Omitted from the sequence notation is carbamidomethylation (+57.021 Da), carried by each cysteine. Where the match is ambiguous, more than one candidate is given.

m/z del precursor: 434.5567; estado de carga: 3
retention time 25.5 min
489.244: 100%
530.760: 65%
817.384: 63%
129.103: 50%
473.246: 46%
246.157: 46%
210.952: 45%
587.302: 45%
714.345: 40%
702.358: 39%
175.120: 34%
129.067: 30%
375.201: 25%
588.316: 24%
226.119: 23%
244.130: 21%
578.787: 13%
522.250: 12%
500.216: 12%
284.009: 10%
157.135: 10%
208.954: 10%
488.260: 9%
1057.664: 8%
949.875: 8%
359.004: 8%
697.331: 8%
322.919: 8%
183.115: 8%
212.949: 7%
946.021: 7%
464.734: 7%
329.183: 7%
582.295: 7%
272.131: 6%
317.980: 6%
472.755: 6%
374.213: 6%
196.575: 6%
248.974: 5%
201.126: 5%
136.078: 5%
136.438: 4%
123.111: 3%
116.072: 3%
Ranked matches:
- GAIDKDNVNQ[Deamidated]AR - 95%
Monoisotopic mass: 1300.6371 Da; Precursor error: +8.5 ppm; Bonds covered: 10 of 11; Species: Homo sapiens; Observed mass: 1300.648 Da
Peaks accounted for:
489.244: 100% "y(4)+"
530.760: 65% "y(9)++"
817.384: 63% "y(7)+"
129.103: 50% "?"
473.246: 46% "y(8)++"
246.157: 46% "y(2)+"
210.952: 45% "?"
587.302: 45% "y(10)++"
714.345: 40% "b(7)+"
702.358: 39% "y(6)+"
175.120: 34% "y(1)+"
129.067: 30% "b(2)+"
375.201: 25% "y(3)+"
588.316: 24% "y(5)+"
226.119: 23% "?"
244.130: 21% "int. DK"
578.787: 13% "y(10)-NH3++"
522.250: 12% "y(9)-NH3++"
500.216: 12% "?"
284.009: 10% "?"
157.135: 10% "?"
208.954: 10% "?"
488.260: 9% "?"
1057.664: 8% "?"
949.875: 8% "?"
359.004: 8% "?"
697.331: 8% "b(7)-NH3+"
322.919: 8% "?"
183.115: 8% "?"
212.949: 7% "?"
946.021: 7% "?"
464.734: 7% "y(8)-NH3++"
329.183: 7% "?"
582.295: 7% "b(6)-H2O+"
272.131: 6% "?"
317.980: 6% "?"
472.755: 6% "?"
374.213: 6% "?"
196.575: 6% "?"
248.974: 5% "?"
201.126: 5% "?"
136.078: 5% "?"
136.438: 4% "?"
123.111: 3% "?"
116.072: 3% "?"

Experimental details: Derived from Homo sapiens. Digested with trypsin. The data were collected using HCD fragmentation.